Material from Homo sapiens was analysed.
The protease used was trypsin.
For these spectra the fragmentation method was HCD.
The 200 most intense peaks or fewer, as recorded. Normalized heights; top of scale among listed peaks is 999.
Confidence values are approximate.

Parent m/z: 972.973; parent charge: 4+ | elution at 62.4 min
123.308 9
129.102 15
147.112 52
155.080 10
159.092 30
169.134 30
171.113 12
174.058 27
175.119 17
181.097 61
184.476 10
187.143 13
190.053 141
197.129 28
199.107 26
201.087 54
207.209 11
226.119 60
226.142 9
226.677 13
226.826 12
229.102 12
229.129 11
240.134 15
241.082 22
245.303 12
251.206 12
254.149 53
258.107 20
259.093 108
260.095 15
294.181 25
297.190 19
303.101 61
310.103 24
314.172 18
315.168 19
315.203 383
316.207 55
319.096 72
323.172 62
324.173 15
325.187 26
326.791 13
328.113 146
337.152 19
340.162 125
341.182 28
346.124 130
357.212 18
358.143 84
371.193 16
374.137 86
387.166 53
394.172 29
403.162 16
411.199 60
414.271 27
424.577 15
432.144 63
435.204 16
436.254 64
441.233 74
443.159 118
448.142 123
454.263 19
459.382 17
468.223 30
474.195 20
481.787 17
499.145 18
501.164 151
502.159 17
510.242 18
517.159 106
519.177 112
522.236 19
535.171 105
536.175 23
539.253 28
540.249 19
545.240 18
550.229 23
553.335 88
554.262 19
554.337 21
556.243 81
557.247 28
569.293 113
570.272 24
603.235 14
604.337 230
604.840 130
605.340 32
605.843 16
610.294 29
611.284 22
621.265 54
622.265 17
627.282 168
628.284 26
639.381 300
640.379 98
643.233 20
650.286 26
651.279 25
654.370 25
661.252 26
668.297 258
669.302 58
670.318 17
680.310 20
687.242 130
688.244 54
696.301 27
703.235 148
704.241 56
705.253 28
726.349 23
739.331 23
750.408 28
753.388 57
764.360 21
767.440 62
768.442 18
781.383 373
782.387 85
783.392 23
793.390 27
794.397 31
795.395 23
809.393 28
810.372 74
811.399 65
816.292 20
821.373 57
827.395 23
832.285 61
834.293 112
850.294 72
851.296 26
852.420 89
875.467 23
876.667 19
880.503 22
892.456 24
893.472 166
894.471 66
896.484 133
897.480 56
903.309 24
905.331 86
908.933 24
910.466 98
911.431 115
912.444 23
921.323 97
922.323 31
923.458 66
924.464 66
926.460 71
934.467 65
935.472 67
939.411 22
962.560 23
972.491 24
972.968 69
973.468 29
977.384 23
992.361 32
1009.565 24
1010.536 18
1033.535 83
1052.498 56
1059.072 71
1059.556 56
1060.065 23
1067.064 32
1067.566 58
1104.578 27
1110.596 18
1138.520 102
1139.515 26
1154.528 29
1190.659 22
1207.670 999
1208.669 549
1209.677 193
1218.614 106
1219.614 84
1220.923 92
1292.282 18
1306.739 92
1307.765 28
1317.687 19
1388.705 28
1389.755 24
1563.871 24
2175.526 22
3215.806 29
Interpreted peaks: 129.102 [y1-H2O+]; 147.112 [y1+]; 159.092 [immonium W]; 190.053 [b1+]; 226.119 [APG internal]; 240.134 [AAP internal]; 254.149 [PVG internal]; 258.107 [GAE internal]; 297.190 [y3-H2O+]; 314.172 [AEL internal]; 315.203 [y3+]; 316.207 [y3+ isotope]; 319.096 [b2+]; 325.187 [PQV internal]; 328.113 [EES-H2O internal]; 340.162 [PGGQ internal]; 341.182 [PVGS internal]; 346.124 [EES internal]; 357.212 [VGSL internal]; 358.143 [PME internal]; 371.193 [LEQ internal]; 387.166 [WEA internal]; 403.162 [ESW internal]; 411.199 [PGGQA internal]; 414.271 [y4+]; 441.233 [PTLE internal]; 448.142 [b3+]; 454.263 [PVGSL internal]; 468.223 [PGGQAG internal]; 474.195 [SWEA internal]; 517.159 [b4-H2O+]; 535.171 [b4+]; 536.175 [b4+ isotope]; 553.335 [PVGSLV internal]; 554.262 [PMEPV internal]; 554.337 [PVGSLV internal isotope]; 569.293 [PTLEQ internal]; 604.337 [y11++]; 604.840 [y11++ isotope]; 605.340 [y11++ 2nd isotope]; 605.843 [y11++ 3rd isotope]; 611.284 [PMEPVG internal]; 639.381 [y6+]; 640.379 [y6+ isotope]; 703.235 [b5-H2O+]; 704.241 [b5-H2O+ isotope]; 750.408 [y7-NH3+]; 767.440 [y7+]; 768.442 [y7+ isotope]; 832.285 [b6-H2O+]; 850.294 [b6+]; 851.296 [b6+ isotope]; 880.503 [y17++]; 896.484 [y8+]; 897.480 [y8+ isotope]; 903.309 [b7-H2O+]; 921.323 [b7+]; 922.323 [b7+ isotope]; 972.968 [p++++]; 992.361 [b8+]; 1009.565 [y9+]; 1010.536 [y19++]; 1059.072 [y20++]; 1207.670 [y11+]; 1208.669 [y11+ isotope]; 1209.677 [y11+ 2nd isotope]; 1306.739 [y12+]; 1563.871 [y15+]
Best match: (ac)-M(ox)EESWEAAPGGQAGAELPMEPVGSLVPTLEQPQVPAK, probability 0.90
Modified residues: acetylation on the N-terminus and oxidation on M1; Chemical formula: C170H266N42O58S2; Calculated mass: 3887.8598 Da; From protein: Killer cell lectin-like receptor subfamily G member 2 (KLRG2, A4D1S0); Position in protein: 1-37; Species: Homo sapiens; Precursor neutral mass: 3887.863 Da; Residues the ladder does not order: W5-E6, P9-L17, M19-E20, P21-V22, G23-L25, P27-T28, P32-Q33, P35-A36